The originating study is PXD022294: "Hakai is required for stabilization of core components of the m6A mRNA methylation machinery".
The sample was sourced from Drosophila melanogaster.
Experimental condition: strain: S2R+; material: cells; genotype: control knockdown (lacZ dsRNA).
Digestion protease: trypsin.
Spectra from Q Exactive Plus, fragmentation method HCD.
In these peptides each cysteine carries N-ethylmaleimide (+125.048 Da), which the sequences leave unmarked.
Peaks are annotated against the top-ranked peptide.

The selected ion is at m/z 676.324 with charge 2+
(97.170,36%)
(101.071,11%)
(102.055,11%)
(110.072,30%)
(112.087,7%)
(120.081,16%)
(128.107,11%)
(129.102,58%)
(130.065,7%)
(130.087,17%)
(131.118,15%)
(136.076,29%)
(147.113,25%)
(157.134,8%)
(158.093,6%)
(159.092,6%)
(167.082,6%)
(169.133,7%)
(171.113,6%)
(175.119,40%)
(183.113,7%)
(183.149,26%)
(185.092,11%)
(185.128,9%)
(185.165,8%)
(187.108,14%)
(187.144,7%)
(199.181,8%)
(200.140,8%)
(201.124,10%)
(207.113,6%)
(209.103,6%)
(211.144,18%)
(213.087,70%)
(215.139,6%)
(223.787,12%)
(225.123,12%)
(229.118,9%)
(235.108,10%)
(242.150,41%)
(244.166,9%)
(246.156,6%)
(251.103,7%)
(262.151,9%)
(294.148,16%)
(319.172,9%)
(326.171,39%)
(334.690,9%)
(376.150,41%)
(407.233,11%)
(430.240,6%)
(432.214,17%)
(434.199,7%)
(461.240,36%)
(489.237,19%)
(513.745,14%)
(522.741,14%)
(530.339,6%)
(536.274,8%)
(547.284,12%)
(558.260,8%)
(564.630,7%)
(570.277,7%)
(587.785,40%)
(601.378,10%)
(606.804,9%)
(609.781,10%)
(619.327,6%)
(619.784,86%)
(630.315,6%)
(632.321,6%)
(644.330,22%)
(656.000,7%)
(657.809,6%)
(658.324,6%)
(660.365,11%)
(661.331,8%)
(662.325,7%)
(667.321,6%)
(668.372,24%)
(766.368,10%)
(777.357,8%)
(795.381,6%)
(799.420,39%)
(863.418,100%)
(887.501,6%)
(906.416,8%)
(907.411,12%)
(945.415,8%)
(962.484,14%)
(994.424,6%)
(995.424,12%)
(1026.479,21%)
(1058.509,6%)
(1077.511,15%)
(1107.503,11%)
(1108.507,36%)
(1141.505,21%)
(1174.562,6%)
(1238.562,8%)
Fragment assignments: 147.113 (y1 +K); 294.148 (y2 +M(+15.99)); 407.233 (y3 +I); 536.274 (y4 +E); 766.368 (y6 +TE); 863.418 (y7 +P); 432.214 (y7²⁺); 1026.479 (y8 +Y); 513.745 (y8²⁺); 1141.505 (y9 +D); 1238.562 (y10 +P); 619.784 (y10²⁺); 211.144 (b2 +LP); 326.171 (b3 +D); 489.237 (b4 +Y); 945.415 (b8); 1058.509 (b9 +I); 129.102 (y1-H2O); 130.087 (y1-NH3); 799.420 (y7-CH4SO); 962.484 (y8-CH4SO); 1077.511 (y9-CH4SO); 1174.562 (y10-CH4SO); 587.785 (y10-CH4SO²⁺); 183.149 (a2); 461.240 (a4); 644.330 (prec-CH4SO²⁺); 667.321 (prec-H2O²⁺); 376.150 (internal-PDY); 570.277 (internal-PTEEI); 102.055 (immonium E); 136.076 (immonium Y)
Rank 1: LPDYPTEEIM(+15.99)K
Assignment confidence: very high
PTMs: oxidation on M10; Formula: C60H94N12O21S; Theoretical neutral mass: 1350.6377 Da; Source protein: E3 ubiquitin-protein ligase Ufd4 (Ufd4, Q9VL06); Protein positions: 2702-2712; Taxon: Drosophila melanogaster; Observed mass: 1350.633 Da; Residues the ladder does not order: T6-E7